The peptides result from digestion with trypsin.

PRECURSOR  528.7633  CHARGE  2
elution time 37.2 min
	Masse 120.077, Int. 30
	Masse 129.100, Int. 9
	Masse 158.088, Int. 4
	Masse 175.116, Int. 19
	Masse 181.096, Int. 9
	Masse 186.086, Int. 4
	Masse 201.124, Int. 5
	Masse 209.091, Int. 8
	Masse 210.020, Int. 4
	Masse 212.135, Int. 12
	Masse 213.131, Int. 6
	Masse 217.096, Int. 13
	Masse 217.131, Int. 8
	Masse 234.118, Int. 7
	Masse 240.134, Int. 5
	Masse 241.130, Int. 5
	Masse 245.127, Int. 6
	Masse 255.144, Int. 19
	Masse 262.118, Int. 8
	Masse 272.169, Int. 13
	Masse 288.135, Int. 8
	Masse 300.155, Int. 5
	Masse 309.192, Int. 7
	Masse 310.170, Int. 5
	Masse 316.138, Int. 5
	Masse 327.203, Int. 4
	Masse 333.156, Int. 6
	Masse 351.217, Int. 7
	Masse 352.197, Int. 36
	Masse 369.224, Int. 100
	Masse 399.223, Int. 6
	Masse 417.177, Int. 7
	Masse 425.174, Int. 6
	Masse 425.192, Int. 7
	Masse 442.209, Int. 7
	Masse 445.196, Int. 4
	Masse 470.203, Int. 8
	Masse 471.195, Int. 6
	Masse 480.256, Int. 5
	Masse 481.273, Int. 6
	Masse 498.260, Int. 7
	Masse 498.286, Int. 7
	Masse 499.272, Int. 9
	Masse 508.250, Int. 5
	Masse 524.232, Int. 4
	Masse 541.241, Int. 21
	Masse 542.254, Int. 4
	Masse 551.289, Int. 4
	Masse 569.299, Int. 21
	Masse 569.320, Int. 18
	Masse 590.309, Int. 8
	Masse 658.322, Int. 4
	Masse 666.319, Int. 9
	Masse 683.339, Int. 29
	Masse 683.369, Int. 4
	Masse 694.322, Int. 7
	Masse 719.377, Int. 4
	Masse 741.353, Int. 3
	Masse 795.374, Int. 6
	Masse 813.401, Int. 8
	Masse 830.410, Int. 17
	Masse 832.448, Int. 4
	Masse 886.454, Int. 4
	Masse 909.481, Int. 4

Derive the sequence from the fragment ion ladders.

The precursor is at m/z 528.7633, its charge is 2+, and its neutral mass is 1055.512 Da.

From a start of water plus a proton (19.018), the y ions read from the C-terminal end:
y1 175.116: +156.098 = R
y2 272.169: +97.053 = P
y3 369.224: +97.055 = P
y4 498.260: +129.036 = E
y5 569.299: +71.039 = A
y6 683.339: +114.040 = N
y7 830.410: +147.071 = F
End of the y ladder to MH+: 226.11 = a gap that may be E + P (this step gives no order)

These singly charged ions give only part of the sequence: [226.11 Da]FNAEPPR.

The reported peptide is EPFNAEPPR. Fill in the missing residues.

226.11 = EP (calculated 226.095)
Its calculated mass is 1055.504 Da, and the precursor gives 1055.512.

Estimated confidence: firm
Ion assignments: 175.116 -> y1 | 272.169 -> y2 | 369.224 -> y3 | 498.260 -> y4 | 569.299 -> y5 | 683.339 -> y6 | 830.410 -> y7 | 158.088 -> y1-NH3 | 255.144 -> y2-NH3 | 352.197 -> y3-NH3 | 480.256 -> y4-H2O | 551.289 -> y5-H2O | 666.319 -> y6-NH3 | 209.091 -> b2-H2O | 470.203 -> b4-H2O | 541.241 -> b5-H2O | 186.086 -> internal-NA | 217.131 -> internal-PF-CO | 245.127 -> internal-PF | 262.118 -> internal-FN | 333.156 -> internal-FNA | 120.077 -> imm. F